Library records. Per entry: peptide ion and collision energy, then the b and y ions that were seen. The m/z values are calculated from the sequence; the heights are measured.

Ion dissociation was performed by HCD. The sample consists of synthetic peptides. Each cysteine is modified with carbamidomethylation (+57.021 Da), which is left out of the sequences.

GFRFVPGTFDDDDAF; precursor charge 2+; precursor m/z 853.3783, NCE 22
166.086  5 (y1)
237.123  5 (y2)
352.150  1 (y3)
361.198  2 (b3)
467.177  1 (y4)
505.266  1 (b9(2+))
508.267  2 (b4)
562.780  1 (b10(2+))
582.204  1 (y5)
607.335  100 (b5)
620.293  1 (b11(2+))
677.807  1 (b12(2+))
697.231  2 (y6)
704.388  2 (b6)
735.320  12 (b13(2+))
761.409  2 (b7)
770.839  54 (b14(2+))
862.457  6 (b8)
945.347  1 (y8)
1002.369  1 (y9)
1009.525  7 (b9)
1099.422  62 (y10)
1124.552  3 (b10)
1198.490  1 (y11)
1239.579  2 (b11)
1354.606  3 (b12)
1469.633  4 (b13)
1540.670  2 (b14)

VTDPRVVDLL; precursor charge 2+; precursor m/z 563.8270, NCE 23
132.102  44 (y1)
201.123  57 (b2)
245.186  28 (y2)
316.150  17 (b3)
360.213  8 (y3)
406.255  3 (y7(2+))
441.738  35 (b8(2+))
463.769  4 (y8(2+))
498.280  46 (b9(2+))
514.293  7 (y9(2+))
569.304  2 (b5)
668.373  8 (b6)
767.441  31 (b7)
811.504  98 (y7)
882.468  96 (b8)
926.531  81 (y8)
995.552  100 (b9)
1027.578  32 (y9)

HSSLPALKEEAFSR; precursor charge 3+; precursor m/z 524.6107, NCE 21
175.119  5 (y1)
225.098  32 (b2)
261.637  3 (b5(2+))
262.151  6 (y2)
297.156  3 (b6(2+))
353.698  5 (b7(2+))
369.674  3 (y6(2+))
409.219  13 (y3)
417.745  8 (b8(2+))
425.214  16 (b4)
433.722  35 (y7(2+))
480.257  23 (y4)
482.267  42 (b9(2+))
490.264  12 (y8(2+))
546.788  28 (b10(2+))
574.309  28 (y10(2+))
582.306  8 (b11(2+))
593.304  34 (b6)
609.299  41 (y5)
630.851  6 (y11(2+))
655.841  8 (b12(2+))
674.367  65 (y12(2+))
699.357  2 (b13(2+))
706.388  61 (b7)
717.883  100 (y13(2+))
738.342  70 (y6)
866.437  11 (y7)

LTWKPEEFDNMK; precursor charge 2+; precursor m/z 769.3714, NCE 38
147.113  36 (y1)
215.139  17 (b2)
278.153  18 (y2)
392.196  30 (y3)
505.218  10 (y8(2+))
507.223  22 (y4)
569.266  5 (y9(2+))
654.292  25 (y5)
783.334  14 (y6)
884.451  5 (b7)
912.377  12 (y7)
1009.430  100 (y8)
1137.525  15 (y9)

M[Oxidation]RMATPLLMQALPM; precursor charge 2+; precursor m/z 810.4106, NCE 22
247.111  77 (y2)
360.195  4 (y3)
465.749  5 (b8(2+))
531.269  6 (b9(2+))
595.298  25 (b10(2+))
607.269  6 (b5)
630.817  100 (b11(2+))
687.359  30 (b12(2+))
690.331  2 (y6)
735.885  4 (b13(2+))
817.406  3 (b7)
930.490  7 (b8)
1013.552  2 (y9)
1061.530  5 (b9)
1189.589  3 (b10)
1260.626  6 (b11)
1373.710  47 (b12)

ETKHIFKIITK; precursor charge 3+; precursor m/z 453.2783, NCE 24
147.113  78 (y1)
248.160  52 (y2)
301.715  30 (y5(2+))
361.245  46 (y3)
375.250  53 (y6(2+))
431.792  73 (y7(2+))
442.753  23 (b7(2+))
474.329  82 (y4)
496.251  15 (b4)
500.321  75 (y8(2+))
555.837  16 (b9(2+))
564.369  36 (y9(2+))
602.424  92 (y5)
606.361  100 (b10(2+))
614.892  32 (y10(2+))
749.492  57 (y6)

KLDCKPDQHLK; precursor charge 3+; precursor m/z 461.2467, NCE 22
147.113  14 (y1)
242.186  3 (b2)
260.197  8 (y2)
323.173  5 (b5(2+))
357.213  15 (b3)
369.201  16 (y6(2+))
371.699  1 (b6(2+))
397.256  1 (y3)
429.213  15 (b7(2+))
433.248  1 (y7(2+))
513.263  37 (y8(2+))
517.244  4 (b4)
525.314  9 (y4)
561.772  20 (b9(2+))
570.777  37 (y9(2+))
618.314  36 (b10(2+))
627.319  100 (y10(2+))
640.341  2 (y5)
645.339  8 (b5)
737.394  19 (y6)
857.419  1 (b7)

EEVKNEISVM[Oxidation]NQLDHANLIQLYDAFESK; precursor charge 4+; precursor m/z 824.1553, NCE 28
147.113  13 (y1)
234.145  30 (y2)
259.092  14 (b2)
363.187  16 (y3)
430.195  12 (y7(2+))
486.737  6 (y8(2+))
510.256  29 (y4)
581.293  49 (y5)
588.284  5 (b10(2+))
694.337  17 (b18(3+))
696.320  58 (y6)
709.335  8 (b12(2+))
729.341  16 (b6)
842.425  19 (b7)
859.383  100 (y7)
882.434  7 (y15(2+))
938.976  6 (y16(2+))
972.467  81 (y8)
984.460  96 (b17(2+))
1012.510  8 (y26(3+))
1028.526  15 (b9)
1041.002  77 (b18(2+))
1097.544  27 (b19(2+))
1100.526  75 (y9)
1161.573  20 (b20(2+))
1213.610  9 (y10)
1218.115  6 (b21(2+))

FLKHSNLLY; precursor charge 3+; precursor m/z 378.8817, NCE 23
182.081  100 (y1)
261.160  7 (b2)
295.165  2 (y2)
364.198  14 (b6(2+))
420.740  89 (b7(2+))
477.282  52 (b8(2+))
526.314  1 (b4)
727.389  6 (b6)
840.473  23 (b7)

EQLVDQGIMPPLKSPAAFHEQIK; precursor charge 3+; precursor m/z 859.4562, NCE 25
147.113  13 (y1)
258.108  44 (b2)
371.193  33 (b3)
470.261  10 (b4)
628.343  9 (y11(2+))
781.938  76 (y14(2+))
847.458  42 (y15(2+))
932.511  62 (y17(2+))
996.540  35 (y18(2+))
1040.552  24 (y9)
1054.054  100 (y19(2+))
1103.588  57 (y20(2+))
1160.130  43 (y21(2+))

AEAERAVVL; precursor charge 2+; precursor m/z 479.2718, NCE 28
132.102  30 (y1)
201.087  31 (b2)
231.170  29 (y2)
272.124  3 (b3)
279.138  1 (b5(2+))
314.656  7 (b6(2+))
364.190  11 (b7(2+))
413.725  2 (b8(2+))
557.268  4 (b5)
557.377  4 (y5)
628.305  20 (b6)
686.420  10 (y6)
727.373  100 (b7)
757.457  76 (y7)
826.442  59 (b8)
886.499  4 (y8)

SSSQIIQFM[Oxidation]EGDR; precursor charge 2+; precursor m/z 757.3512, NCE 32
175.071  25 (b2)
175.119  18 (y1)
290.146  2 (y2)
347.167  13 (y3)
390.162  34 (b4)
476.210  9 (y4)
503.246  22 (b5)
506.232  2 (y8(2+))
616.330  4 (b6)
623.245  16 (y5)
770.314  35 (y6)
898.372  62 (y7)
1011.456  100 (y8)
1124.541  32 (y9)
1252.599  2 (y10)
1339.631  2 (y11)